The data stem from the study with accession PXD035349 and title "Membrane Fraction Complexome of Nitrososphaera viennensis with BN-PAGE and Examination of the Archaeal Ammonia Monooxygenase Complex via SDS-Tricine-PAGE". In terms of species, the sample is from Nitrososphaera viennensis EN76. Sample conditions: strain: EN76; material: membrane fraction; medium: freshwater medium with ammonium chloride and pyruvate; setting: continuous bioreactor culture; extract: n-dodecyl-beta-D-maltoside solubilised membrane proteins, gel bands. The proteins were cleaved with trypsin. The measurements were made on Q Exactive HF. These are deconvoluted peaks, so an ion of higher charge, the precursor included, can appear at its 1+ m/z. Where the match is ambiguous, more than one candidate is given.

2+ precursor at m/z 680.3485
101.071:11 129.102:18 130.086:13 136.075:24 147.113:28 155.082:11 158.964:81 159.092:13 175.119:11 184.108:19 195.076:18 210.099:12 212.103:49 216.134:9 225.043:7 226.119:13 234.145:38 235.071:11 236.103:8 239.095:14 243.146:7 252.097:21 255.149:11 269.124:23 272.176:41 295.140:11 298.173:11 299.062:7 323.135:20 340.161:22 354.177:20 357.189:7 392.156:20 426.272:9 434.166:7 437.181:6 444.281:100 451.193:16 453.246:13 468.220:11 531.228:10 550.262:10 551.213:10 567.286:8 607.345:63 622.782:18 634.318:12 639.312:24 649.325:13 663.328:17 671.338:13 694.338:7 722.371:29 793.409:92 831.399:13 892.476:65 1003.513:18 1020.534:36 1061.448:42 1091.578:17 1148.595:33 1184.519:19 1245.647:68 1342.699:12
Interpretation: NPGAQVADYPLSK
Conf.: 99%
Could also be: none
Modifications: none
Chemical formula: C60H94N16O20
Theoretical neutral mass: 1358.6830 Da
Matched intensity: 67%
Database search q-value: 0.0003
Source protein: Blue (type 1) copper domain-containing protein (NVIE_025630, A0A060HMW5)
Organism: Nitrososphaera viennensis
Measured neutral mass: 1358.682 Da
Annotated peaks: 101.07 -> imm Q; 129.10 -> y1-H2O; 130.09 -> y1-NH3; 136.08 -> imm Y; 147.11 -> y1; 155.08 -> int. PG; 184.11 -> a2; 195.08 -> b2-NH3; 212.10 -> b2; 216.13 -> y2-H2O; 226.12 -> int. PGA; 234.15 -> y2; 252.10 -> b3-NH3; 269.12 -> b3; 298.17 -> int. PLS; 323.14 -> b4-NH3; 340.16 -> b4; 354.18 -> int. PGAQ; 426.27 -> y4-H2O; 444.28 -> y4; 451.19 -> b5-NH3; 453.25 -> int. PGAQV; 468.22 -> b5; 550.26 -> b6-NH3; 567.29 -> b6; 607.35 -> y5; 671.34 -> precursor-H2O^2; 722.37 -> y6; 793.41 -> y7; 892.48 -> y8; 1003.51 -> y9-NH3; 1020.53 -> y9; 1091.58 -> y10; 1148.60 -> y11; 1245.65 -> y12